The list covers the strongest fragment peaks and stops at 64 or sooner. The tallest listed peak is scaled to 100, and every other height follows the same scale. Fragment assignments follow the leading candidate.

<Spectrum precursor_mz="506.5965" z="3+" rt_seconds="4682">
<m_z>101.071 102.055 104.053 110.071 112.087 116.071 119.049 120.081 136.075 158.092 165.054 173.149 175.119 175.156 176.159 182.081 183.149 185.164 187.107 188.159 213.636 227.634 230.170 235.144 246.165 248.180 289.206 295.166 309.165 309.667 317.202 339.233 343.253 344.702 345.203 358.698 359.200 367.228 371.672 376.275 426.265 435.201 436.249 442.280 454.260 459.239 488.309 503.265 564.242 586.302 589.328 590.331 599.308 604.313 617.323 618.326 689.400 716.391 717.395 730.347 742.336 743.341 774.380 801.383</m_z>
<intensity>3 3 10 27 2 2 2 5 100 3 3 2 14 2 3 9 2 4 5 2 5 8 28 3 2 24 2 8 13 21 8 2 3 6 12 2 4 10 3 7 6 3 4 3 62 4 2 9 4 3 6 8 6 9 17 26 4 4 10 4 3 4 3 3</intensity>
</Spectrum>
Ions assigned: 175.119 y1; 599.308 y5; 730.347 y6; 801.383 y7; 317.202 b1; 503.265 b3; 604.313 b4; 717.395 b5; 158.092 y1-NH3; 586.302 b4-H2O; 289.206 a1; 689.400 a5; 104.053 imm(M); 110.071 imm(H); 112.087 imm(R-NH3); 230.170 intact tag
Best hit: [TMT6plex]-SADTLAMGMHVR
Confidence: confident, 99%
Other contenders: n/a
Modified residues: a TMT 6/10/11-plex tag on the N-terminus
Theoretical neutral mass: 1516.7693 Da
Mass error: -1.1 ppm
Intensity explained: 25%
Bond coverage: 7 of 11
Protein match: Protein PRRC2B (Prrc2b, Q7TPM1)
Location: 781-792
Species: Mus musculus
Measured neutral mass: 1516.768 Da
Residues the ladder does not order: A2-D3, G8-V11
Probable second peptide in the scan: [TMT6plex]-HMEDPLEMER [z=3] - 435.201 y3; 564.242 y4; 742.336 b4; 774.380 y6

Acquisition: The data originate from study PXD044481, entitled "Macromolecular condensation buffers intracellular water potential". Source species: Mus musculus. Sample details: material: primary lung fibroblasts; tmt channels: control, hypoosmotic, hyperosmotic, low temperature, high temperature (duplicates) mixed in one run. Digestion: trypsin. Tandem mass spectra were obtained on Q Exactive by means of HCD fragmentation.